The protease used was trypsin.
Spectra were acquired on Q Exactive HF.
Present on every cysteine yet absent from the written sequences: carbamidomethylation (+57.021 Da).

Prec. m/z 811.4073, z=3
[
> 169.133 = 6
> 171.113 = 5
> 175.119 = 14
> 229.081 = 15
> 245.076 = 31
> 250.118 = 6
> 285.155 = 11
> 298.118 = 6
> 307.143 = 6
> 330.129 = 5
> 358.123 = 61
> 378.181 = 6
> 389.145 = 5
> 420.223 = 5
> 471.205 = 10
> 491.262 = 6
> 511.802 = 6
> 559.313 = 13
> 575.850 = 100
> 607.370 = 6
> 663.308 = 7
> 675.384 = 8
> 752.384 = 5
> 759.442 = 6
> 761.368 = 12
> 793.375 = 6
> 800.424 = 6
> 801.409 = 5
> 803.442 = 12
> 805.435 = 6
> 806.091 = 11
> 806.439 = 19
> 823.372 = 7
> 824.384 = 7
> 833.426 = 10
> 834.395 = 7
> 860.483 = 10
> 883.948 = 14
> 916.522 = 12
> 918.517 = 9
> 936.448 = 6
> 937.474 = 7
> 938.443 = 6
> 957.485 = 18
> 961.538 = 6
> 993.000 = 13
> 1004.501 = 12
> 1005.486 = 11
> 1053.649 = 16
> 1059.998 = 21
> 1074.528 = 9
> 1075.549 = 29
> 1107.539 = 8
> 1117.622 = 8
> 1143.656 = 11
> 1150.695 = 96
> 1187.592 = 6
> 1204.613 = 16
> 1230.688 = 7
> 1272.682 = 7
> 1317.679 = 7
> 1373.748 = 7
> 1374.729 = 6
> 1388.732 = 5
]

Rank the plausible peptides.
* LGNYAFTYETEGGILQSEVGKR, very high, 99%

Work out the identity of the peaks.
171.113	b_2
175.119	y_1
285.155	b_3
675.384	y_6
803.442	y_7
833.426	y_15^2
883.948	y_16^2
916.522	y_8
957.485	y_17^2
993.000	y_18^2
1074.528	y_19^2
1143.656	y_11
1272.682	y_12
1373.748	y_13

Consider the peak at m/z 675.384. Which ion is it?
m/z 675.384 is assigned as y_6, that is, the last 6 residues (SEVGKR), charge 1+.

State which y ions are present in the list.
y1, y6, y7, y8, y11, y12, y13, y15, y16, y17, y18 and y19.